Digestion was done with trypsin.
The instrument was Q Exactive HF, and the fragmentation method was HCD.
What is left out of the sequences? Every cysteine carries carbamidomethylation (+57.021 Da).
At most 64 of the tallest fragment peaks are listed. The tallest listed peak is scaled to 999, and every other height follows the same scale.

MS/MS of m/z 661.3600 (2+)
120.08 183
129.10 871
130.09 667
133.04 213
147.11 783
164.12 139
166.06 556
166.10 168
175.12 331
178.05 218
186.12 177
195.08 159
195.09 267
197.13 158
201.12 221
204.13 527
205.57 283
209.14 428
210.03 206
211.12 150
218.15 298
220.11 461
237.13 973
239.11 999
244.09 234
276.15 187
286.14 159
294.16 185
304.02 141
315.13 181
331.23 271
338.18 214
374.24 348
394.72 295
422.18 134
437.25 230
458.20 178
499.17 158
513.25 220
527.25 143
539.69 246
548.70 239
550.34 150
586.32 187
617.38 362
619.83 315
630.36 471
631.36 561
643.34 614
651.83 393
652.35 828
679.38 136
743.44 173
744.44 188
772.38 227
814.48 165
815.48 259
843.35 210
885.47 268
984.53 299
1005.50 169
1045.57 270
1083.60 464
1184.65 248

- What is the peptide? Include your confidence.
  HTVVLEGPDGIGK (99%)

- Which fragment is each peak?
  b2: 239.11
y1-H2O: 129.10
precursor-H2O^2: 652.35
y1: 147.11
y1-NH3: 130.09
y7: 643.34
y2: 204.13
y11: 1083.60
y4: 374.24
y10: 984.53
y9: 885.47
y12: 1184.65
b4: 437.25
y8: 772.38
b3: 338.18
y6: 586.32
y2-H2O: 186.12
b10: 1005.50
int(DGI): 286.14
b5: 550.34
a2: 211.12
b6: 679.38

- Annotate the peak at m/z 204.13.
  Ion y2 is the peak at m/z 204.13: the last 2 residues (GK), charge 1+.